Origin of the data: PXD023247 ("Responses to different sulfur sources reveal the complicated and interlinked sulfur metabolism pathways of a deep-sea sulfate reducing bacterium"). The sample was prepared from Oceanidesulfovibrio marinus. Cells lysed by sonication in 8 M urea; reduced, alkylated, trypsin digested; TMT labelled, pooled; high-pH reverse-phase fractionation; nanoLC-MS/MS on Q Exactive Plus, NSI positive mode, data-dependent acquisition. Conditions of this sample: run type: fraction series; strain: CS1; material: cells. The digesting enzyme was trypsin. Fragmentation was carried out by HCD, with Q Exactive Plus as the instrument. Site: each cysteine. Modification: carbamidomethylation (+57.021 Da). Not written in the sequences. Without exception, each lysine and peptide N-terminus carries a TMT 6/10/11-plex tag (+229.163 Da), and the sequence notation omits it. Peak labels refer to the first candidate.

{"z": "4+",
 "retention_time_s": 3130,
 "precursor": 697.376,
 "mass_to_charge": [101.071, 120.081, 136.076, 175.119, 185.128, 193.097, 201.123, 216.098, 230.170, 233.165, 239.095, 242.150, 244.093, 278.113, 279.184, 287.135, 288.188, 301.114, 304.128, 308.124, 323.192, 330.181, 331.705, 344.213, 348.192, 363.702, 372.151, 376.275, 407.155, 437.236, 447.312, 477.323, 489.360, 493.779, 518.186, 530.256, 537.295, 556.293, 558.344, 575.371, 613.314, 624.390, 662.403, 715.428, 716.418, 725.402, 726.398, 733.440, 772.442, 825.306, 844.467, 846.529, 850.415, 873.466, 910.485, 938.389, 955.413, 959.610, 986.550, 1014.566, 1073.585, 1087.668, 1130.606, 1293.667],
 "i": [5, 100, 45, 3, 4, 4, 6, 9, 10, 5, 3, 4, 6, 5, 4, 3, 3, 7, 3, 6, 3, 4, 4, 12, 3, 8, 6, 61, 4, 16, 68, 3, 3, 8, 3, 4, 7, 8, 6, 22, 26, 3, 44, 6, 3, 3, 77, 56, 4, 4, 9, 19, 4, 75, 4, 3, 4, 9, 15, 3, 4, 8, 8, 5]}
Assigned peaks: 101.07 [Q immonium] | 120.08 [F immonium] | 136.08 [Y immonium] | 185.13 [internal AL] | 201.12 [internal IS] | 216.10 [internal SQ] | 230.17 [tag ion] | 242.15 [internal GAL] | 244.09 [internal NE] | 278.11 [internal YN] | 287.14 [internal ASQ] | 288.19 [y3²⁺] | 301.11 [internal NEG] | 308.12 [internal SGY] | 323.19 [y4-NH3²⁺] | 330.18 [internal FIS-H2O] | 331.71 [y4²⁺] | 344.21 [b1] | 348.19 [internal FIS] | 372.15 [internal NEGA] | 376.28 [y1] | 407.16 [internal YNE] | 447.31 [y2] | 556.29 [b3] | 558.34 [y3-NH3] | 575.37 [y3] | 613.31 [b4] | 662.40 [y4] | 715.43 [y5-H2O] | 716.42 [y5-NH3] | 726.40 [b5] | 733.44 [y5] | 846.53 [y6] | 873.47 [b6] | 959.61 [y7] | 986.55 [b7] | 1073.59 [b8] | 1087.67 [y9] | 1130.61 [b9] | 1293.67 [b10]
ID: NPDGLFISGYYNEGALIASQAK
ID confidence: 99%
Other candidates: none found
Mods: only the fixed ones
Molecular formula: C121[13C]8H198N28[15N]2O38
Theoretical neutral mass: 2785.4692 Da
Explained intensity: 87%
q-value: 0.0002
Observed mass: 2785.475 Da